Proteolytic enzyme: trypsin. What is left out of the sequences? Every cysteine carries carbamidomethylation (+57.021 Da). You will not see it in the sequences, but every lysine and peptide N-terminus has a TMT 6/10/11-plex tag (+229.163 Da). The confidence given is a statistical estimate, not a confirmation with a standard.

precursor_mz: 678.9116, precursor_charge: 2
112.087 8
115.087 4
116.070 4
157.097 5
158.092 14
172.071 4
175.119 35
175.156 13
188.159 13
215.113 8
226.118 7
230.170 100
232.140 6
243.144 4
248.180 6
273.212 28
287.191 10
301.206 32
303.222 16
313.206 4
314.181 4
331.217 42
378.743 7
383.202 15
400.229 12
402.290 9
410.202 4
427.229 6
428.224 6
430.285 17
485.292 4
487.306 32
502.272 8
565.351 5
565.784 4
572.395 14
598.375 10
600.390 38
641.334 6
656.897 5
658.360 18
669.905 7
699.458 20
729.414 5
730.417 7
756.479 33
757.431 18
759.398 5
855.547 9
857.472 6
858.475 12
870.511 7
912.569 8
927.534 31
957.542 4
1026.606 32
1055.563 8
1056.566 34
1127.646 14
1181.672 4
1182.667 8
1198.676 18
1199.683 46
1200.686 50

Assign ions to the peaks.
mz,ion
175.12,y1
232.14,y2
502.27,y5
658.36,y7
757.43,y8
870.51,y9
927.53,y10
331.22,b1
430.29,b2
487.31,b3
600.39,b4
699.46,b5
756.48,b6
855.55,b7
912.57,b8
1026.61,b9
158.09,y1-17
215.11,y2-17
314.18,y3-17
428.22,y4-17
641.33,y7-17
303.22,a1
402.29,a2
572.40,a4
669.91,precursor-18^2
157.10,internal VG
172.07,internal GN
112.09,imm R-17
230.17,whole tag

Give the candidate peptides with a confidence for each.
TVGIVGVGNVGR, 0.99
Probably mixed in: APSIMQVPGAR (2+), giving y4 400.23, b3 485.29, b4 598.38, b5 729.41, b6 857.47, y10 1055.56